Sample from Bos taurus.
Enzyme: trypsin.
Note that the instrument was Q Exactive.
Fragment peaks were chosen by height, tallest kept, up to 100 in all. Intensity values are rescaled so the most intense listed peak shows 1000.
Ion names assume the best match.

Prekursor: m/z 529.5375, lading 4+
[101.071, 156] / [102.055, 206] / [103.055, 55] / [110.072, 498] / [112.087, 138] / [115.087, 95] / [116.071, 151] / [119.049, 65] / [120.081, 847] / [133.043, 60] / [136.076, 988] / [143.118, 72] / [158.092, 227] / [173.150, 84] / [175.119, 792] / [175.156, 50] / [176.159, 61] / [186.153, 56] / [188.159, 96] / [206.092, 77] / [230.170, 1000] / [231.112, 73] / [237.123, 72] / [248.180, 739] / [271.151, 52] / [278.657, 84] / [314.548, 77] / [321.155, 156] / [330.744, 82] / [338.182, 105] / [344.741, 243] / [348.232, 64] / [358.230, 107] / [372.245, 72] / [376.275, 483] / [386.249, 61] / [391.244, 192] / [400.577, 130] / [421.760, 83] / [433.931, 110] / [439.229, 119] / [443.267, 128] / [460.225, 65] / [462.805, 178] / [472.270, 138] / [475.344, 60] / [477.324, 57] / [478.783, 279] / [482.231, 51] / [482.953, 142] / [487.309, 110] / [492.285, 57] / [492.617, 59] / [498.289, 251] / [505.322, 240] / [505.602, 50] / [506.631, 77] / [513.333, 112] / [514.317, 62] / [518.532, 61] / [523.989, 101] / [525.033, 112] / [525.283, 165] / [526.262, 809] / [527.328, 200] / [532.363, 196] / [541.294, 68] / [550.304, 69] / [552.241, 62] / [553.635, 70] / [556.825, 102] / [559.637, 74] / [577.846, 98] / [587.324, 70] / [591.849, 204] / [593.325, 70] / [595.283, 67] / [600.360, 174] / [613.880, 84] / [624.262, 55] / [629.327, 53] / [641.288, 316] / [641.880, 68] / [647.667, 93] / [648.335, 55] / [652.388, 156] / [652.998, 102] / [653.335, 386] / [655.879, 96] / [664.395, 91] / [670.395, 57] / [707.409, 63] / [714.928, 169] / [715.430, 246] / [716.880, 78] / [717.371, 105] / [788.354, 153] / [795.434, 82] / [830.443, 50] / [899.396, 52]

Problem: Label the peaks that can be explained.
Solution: [(175.119, "y1"), (338.182, "y2"), (439.229, "y3"), (526.262, "y4"), (641.288, "y5"), (788.354, "y6"), (344.741, "b2(2+)"), (314.548, "b4(3+)"), (600.360, "b6(2+)"), (400.577, "b6(3+)"), (664.395, "b7(2+)"), (443.267, "b7(3+)"), (492.285, "b8(3+)"), (795.434, "b9(2+)"), (559.637, "b10(3+)"), (593.325, "b11(3+)"), (158.092, "y1-17"), (321.155, "y2-17"), (624.262, "y5-17"), (899.396, "y7-17"), (462.805, "b4-17(2+)"), (527.328, "b5-17(2+)"), (591.849, "b6-17(2+)"), (655.879, "b7-17(2+)"), (830.443, "b10-17(2+)"), (525.033, "parent-18(4+)"), (525.283, "parent-17(4+)"), (101.071, "Q immonium"), (102.055, "E immonium"), (112.087, "R-17 immonium"), (120.081, "F immonium"), (136.076, "Y immonium"), (230.170, "cleaved tag"), (492.617, "b8(3+)+i")]

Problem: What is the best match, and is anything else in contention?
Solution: [TMT6plex]-TK[TMT6plex]PREEQFN[Deamidated]STYR
Probability: 99%
Also possible: none found

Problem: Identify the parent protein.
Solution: Ig-like domain-containing protein (A0A3Q1M3L6), residues 195 to 207 (shared; other genes: 4).

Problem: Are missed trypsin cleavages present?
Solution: 1 altogether: after R4.

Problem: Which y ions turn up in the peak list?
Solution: y1, y2, y3, y4, y5 and y6.

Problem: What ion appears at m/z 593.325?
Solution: For m/z 593.325, the assignment is b11(3+): the first 11 residues (TKPREEQFNST), charge 3+.